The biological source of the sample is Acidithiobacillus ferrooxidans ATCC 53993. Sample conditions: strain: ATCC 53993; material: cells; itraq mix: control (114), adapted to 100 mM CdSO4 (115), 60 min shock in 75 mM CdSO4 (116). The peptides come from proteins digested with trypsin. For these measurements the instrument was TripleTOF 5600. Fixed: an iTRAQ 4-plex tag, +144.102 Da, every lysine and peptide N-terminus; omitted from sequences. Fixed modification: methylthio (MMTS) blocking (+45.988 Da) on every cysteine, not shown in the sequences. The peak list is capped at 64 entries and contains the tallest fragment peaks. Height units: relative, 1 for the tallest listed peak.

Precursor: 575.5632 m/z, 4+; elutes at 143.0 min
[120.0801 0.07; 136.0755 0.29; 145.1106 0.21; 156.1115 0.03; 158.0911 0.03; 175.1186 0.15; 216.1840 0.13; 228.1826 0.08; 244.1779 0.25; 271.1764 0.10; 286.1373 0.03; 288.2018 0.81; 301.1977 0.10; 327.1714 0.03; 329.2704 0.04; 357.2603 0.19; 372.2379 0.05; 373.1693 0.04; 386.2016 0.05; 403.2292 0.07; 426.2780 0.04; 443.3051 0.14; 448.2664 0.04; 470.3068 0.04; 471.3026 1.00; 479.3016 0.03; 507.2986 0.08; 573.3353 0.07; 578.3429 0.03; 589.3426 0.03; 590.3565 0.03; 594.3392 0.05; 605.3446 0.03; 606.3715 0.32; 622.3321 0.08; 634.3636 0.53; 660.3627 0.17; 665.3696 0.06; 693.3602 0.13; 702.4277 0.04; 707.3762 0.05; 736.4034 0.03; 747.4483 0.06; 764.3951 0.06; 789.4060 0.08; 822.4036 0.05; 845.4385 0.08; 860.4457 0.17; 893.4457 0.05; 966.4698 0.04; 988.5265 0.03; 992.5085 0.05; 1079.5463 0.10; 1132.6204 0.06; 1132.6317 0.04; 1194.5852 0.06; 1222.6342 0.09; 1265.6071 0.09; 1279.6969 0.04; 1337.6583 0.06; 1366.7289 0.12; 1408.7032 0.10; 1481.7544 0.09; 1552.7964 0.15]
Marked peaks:
ion	m/z
y(1) +R	175.1186
y(2) +L	288.2018
y(3) +D	403.2292
y(5) +GI	573.3353
y(6) +S	660.3627
y(7) +E	789.4060
y(8) +A	860.4457
y(9) +K	1132.6317
y(10) +F	1279.6969
y(11) +S	1366.7289
y(12) +D	1481.7544
y(13) +A	1552.7964
b(1) +V	244.1779
b(2) +I	357.2603
b(3) +N	471.3026
b(4) +Y	634.3636
b(5) +L	747.4483
y(1)-NH3	158.0911
y(2)-NH3	271.1764
y(3)-NH3	386.2016
a(1)	216.1840
a(2)	329.2704
a(3)	443.3051
a(4)	606.3715
int. GID	286.1373
int. SGID	373.1693
int. SFK	507.2986
int. SFKA	578.3429
int. DSFK	622.3321
imm F	120.0801
imm Y	136.0755
Call: VINYLADSFKAESGIDLR
Estimated probability: 0.99
Calculated monoisotopic mass: 2298.2463 Da
Precursor error: -9.8 ppm
Backbone bonds with an ion: 16 of 17
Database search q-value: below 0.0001
Protein match: Chaperone protein DnaK (dnaK, B5ENA3)
Location: 236-253
Order not shown by the fragments: G14-I15